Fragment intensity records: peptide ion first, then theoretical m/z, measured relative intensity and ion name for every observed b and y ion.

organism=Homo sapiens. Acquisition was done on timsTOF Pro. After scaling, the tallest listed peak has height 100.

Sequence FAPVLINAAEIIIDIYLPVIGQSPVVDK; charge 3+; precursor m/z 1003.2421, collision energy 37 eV
<415.224, 40> = y8^2
<528.318, 70> = b5
<557.329, 37> = y5
<569.827, 100> = y11^2
<626.369, 56> = y12^2
<641.402, 35> = b6
<644.361, 65> = y6
<707.901, 60> = y13^2
<755.445, 6> = b7
<772.420, 86> = y7
<826.482, 47> = b8
<829.441, 53> = y8
<942.525, 31> = y9
<1026.562, 47> = b10
<1138.647, 55> = y11
<1139.646, 69> = b11
<1184.162, 32> = y22^2
<1251.731, 40> = y12
<1252.730, 66> = b12
<1414.794, 42> = y13

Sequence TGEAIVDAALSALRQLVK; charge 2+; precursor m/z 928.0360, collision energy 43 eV
<359.156, 62> = b4
<472.240, 86> = b5
<571.309, 61> = b6
<643.425, 63> = y5
<756.509, 85> = y6
<757.373, 67> = b8
<827.546, 55> = y7
<828.410, 79> = b9
<941.494, 100> = b10
<1169.736, 42> = y11
<1383.832, 63> = y13

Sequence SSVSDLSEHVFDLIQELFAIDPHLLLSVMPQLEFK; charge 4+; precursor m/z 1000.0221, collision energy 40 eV
<294.181, 37> = y2
<423.224, 15> = y3
<476.199, 56> = b5
<521.246, 61> = b10^2
<536.308, 26> = y4
<589.283, 29> = b6
<652.294, 41> = b12^2
<664.366, 20> = y5
<708.836, 100> = b13^2
<761.419, 24> = y6
<765.378, 68> = b14^2
<826.466, 45> = y14^2
<829.407, 43> = b15^2
<883.979, 22> = y15^2
<892.460, 34> = y7
<893.928, 67> = b16^2
<940.521, 39> = y16^2
<950.470, 43> = b17^2
<976.040, 66> = y17^2
<991.528, 32> = y8
<1024.005, 84> = b18^2
<1041.485, 40> = b10
<1049.574, 22> = y18^2
<1059.523, 67> = b19^2
<1078.560, 26> = y9
<1106.116, 30> = y19^2
<1116.065, 26> = b20^2
<1170.637, 37> = y20^2
<1234.667, 36> = y21^2
<1303.580, 26> = b12
<1416.664, 26> = b13
<1529.748, 23> = b14
<1657.807, 47> = b15

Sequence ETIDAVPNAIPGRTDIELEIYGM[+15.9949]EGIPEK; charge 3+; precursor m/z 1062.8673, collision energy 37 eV
<231.098, 82> = b2
<276.155, 75> = y2
<344.182, 69> = b3
<373.208, 93> = y3
<459.209, 21> = b4
<486.292, 68> = y4
<530.246, 72> = b5
<543.314, 47> = y5
<629.314, 100> = b6
<672.356, 72> = y6
<819.392, 35> = y7
<876.413, 6> = y8
<896.957, 53> = b17^2
<953.499, 38> = b18^2
<1018.021, 52> = b19^2
<1024.531, 25> = b10
<1033.509, 35> = y18^2
<1074.563, 62> = b20^2
<1082.036, 65> = y19^2
<1152.561, 34> = y10
<1279.644, 70> = y23^2

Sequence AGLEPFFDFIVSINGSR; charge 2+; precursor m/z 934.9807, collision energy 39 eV
<242.150, 46> = b3
<262.151, 45> = y2
<319.172, 34> = y3
<371.193, 68> = b4
<433.215, 61> = y4
<468.245, 43> = b5
<546.299, 35> = y5
<615.314, 44> = b6
<633.331, 100> = y6
<732.400, 37> = y7
<762.382, 36> = b7
<845.484, 71> = y8
<877.409, 31> = b8
<992.552, 27> = y9
<1024.477, 37> = b9
<1107.579, 56> = y10
<1137.562, 24> = b10
<1236.630, 21> = b11
<1254.648, 54> = y11
<1323.662, 11> = b12
<1401.716, 33> = y12
<1498.769, 5> = y13

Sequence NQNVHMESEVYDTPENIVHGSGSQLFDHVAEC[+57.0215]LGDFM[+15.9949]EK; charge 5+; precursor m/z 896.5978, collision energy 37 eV
<243.109, 53> = b2
<357.152, 27> = b3
<423.191, 41> = y3
<456.220, 93> = b4
<470.701, 89> = b8^2
<535.222, 52> = b9^2
<570.259, 29> = y4
<584.756, 100> = b10^2
<593.279, 41> = b5
<657.789, 81> = y11^2
<666.288, 54> = b11^2
<685.286, 40> = y5
<723.801, 49> = b12^2
<726.318, 24> = y12^2
<742.308, 49> = y6
<774.325, 63> = b13^2
<853.362, 35> = b7
<855.392, 33> = y7
<940.394, 24> = b8
<944.394, 12> = b16^2
<1050.471, 35> = b18^2
<1069.437, 38> = b9
<1093.480, 52> = y19^2
<1121.991, 17> = y20^2
<1144.465, 33> = y9
<1168.505, 20> = b10
<1190.520, 33> = y21^2
<1191.027, 59> = b21^2
<1240.054, 42> = y22^2

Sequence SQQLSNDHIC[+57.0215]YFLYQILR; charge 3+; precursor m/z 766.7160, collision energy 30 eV
<216.098, 13> = b2
<344.156, 25> = b3
<457.241, 34> = b4
<529.346, 40> = y4
<544.273, 41> = b5
<558.316, 94> = y8^2
<692.409, 40> = y5
<820.916, 35> = y12^2
<885.401, 48> = b14^2
<921.454, 52> = y14^2
<949.431, 56> = b15^2
<977.996, 39> = y15^2
<1005.973, 35> = b16^2
<1042.025, 100> = y16^2

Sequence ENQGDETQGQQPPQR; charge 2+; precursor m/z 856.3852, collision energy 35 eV
<244.093, 1> = b2
<303.178, 2> = y2
<372.151, 3> = b3
<400.230, 6> = y3
<429.173, 6> = b4
<497.283, 100> = y4
<544.200, 4> = b5
<625.342, 25> = y5
<673.242, 7> = b6
<753.400, 6> = y6
<774.290, 6> = b7
<810.422, 13> = y7
<902.349, 5> = b8
<938.480, 6> = y8
<959.370, 4> = b9
<1039.528, 5> = y9
<1087.429, 4> = b10
<1168.571, 2> = y10
<1215.487, 10> = b11
<1283.597, 1> = y11
<1312.540, 2> = b12
<1340.619, 2> = y12
<1468.677, 1> = y13
<1537.651, 1> = b14

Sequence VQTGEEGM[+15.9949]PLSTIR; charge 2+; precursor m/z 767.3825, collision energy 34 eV
<228.134, 100> = b2
<329.182, 93> = b3
<386.203, 52> = b4
<389.251, 54> = y3
<476.283, 64> = y4
<515.246, 92> = b5
<644.289, 61> = b6
<686.420, 70> = y6
<833.455, 80> = y7
<848.345, 32> = b8
<890.476, 57> = y8
<1019.519, 36> = y9
<1148.562, 61> = y10
<1205.583, 22> = y11
<1306.631, 7> = y12